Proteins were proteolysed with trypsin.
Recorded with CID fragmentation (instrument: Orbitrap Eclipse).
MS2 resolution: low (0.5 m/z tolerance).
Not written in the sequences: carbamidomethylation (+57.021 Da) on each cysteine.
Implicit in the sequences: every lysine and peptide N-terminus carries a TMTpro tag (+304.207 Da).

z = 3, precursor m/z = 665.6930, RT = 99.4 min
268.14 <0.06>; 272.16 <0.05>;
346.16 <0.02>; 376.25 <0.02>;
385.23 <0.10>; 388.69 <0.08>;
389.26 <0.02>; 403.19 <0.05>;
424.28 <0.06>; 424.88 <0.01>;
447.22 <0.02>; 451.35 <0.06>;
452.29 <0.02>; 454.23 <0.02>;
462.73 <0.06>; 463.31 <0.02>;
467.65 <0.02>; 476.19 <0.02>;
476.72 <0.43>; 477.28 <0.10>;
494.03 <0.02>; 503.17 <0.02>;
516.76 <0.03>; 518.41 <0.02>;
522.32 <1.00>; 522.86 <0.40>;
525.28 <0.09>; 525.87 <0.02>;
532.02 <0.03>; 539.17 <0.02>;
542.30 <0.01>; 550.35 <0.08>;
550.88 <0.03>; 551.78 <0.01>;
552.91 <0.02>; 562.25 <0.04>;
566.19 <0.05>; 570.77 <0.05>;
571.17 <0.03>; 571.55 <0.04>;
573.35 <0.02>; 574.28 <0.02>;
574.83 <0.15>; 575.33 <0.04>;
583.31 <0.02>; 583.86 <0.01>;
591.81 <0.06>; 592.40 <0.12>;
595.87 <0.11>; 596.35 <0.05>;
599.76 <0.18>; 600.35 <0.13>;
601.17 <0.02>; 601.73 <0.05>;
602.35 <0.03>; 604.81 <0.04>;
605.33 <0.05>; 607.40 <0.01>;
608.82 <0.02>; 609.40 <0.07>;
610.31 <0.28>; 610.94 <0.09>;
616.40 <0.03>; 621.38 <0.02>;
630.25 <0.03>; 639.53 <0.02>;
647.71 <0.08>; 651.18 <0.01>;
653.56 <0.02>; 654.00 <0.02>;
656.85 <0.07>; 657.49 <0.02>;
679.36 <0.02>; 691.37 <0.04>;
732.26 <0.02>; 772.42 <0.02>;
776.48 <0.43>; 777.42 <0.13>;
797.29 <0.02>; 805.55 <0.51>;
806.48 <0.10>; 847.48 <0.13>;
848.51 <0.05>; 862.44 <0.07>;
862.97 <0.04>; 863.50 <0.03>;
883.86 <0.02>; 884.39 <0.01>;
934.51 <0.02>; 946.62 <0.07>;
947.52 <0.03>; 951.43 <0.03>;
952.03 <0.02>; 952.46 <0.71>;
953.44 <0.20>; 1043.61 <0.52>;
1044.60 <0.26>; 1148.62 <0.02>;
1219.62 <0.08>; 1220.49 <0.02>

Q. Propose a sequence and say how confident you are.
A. AADENFPVAPFFLPR
Chance of being right: 99%

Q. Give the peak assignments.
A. y2+ = 272.16, y3+ = 385.23, y6++ = 388.69, y7++ = 424.28, b6++ = 476.72, y9++ = 522.32, b7++ = 525.28, b3+ = 562.25, b8++ = 574.83, y10++ = 595.87, b9++ = 610.31, b4+ = 691.37, y6+ = 776.48, b5+ or b12++ = 805.55, y7+ = 847.48, y7+ iso1 = 848.51, b13++ = 862.44, b6-H2O+ = 934.51, y8+ = 946.62, y8+ iso1 = 947.52, b6+ = 952.46, b6+ iso1 = 953.44, y9+ = 1043.61, y9+ iso1 = 1044.60, b8+ = 1148.62, b9+ = 1219.62, b9+ iso1 = 1220.49

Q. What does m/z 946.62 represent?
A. m/z 946.62 represents y8+, namely the last 8 residues (VAPFFLPR), charge 1+.